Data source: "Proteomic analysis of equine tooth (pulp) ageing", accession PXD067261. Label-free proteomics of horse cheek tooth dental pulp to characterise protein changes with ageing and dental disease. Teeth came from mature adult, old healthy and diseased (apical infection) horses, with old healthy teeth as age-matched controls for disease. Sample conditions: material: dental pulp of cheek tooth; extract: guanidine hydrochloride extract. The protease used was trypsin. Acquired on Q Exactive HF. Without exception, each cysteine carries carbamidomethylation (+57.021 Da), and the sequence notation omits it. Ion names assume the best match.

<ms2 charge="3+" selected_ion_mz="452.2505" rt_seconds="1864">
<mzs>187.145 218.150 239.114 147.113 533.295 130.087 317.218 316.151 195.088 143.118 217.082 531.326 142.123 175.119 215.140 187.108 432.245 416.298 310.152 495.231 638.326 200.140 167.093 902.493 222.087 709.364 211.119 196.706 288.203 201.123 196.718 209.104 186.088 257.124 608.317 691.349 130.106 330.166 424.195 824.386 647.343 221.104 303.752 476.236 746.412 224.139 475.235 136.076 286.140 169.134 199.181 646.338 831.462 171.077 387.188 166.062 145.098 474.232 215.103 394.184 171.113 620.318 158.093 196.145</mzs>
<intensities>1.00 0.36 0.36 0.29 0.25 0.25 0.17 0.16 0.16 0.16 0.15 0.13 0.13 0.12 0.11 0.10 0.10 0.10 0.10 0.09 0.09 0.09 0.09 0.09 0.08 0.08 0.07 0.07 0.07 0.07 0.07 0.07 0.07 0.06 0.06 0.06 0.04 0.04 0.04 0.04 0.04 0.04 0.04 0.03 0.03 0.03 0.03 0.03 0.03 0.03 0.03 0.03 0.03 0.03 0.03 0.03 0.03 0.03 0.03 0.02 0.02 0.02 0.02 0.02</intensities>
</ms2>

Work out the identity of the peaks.
  130.087 y1-NH3
  143.118 internal-VA-CO
  147.113 y1
  158.093 internal-AN-CO
  171.113 internal-VA
  186.088 internal-AN
  187.108 internal-DV-CO
  187.145 a2
  200.140 y2-H2O
  201.123 y2-NH3
  209.104 internal-HA
  211.119 internal-TH-CO
  215.103 internal-DV
  215.140 b2
  217.082 internal-TD
  218.150 y2
  221.104 internal-TH-H2O
  239.114 internal-TH
  257.124 internal-ANA
  286.140 internal-DVA
  310.152 internal-THA
  316.151 internal-TDV
  317.218 y3
  330.166 internal-LTD
  387.188 internal-TDVA
  394.184 internal-HANA
  424.195 internal-THAN
  432.245 y4
  533.295 y5
  620.318 b6-H2O
  638.326 b6
  691.349 b7-H2O
  709.364 b7
  831.462 y8
  902.493 y9

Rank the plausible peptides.
TITHANALTDVAK (prob. 0.99)

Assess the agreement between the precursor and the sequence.
Referenced to the computed m/z of 452.2490, the error is +3.3 ppm.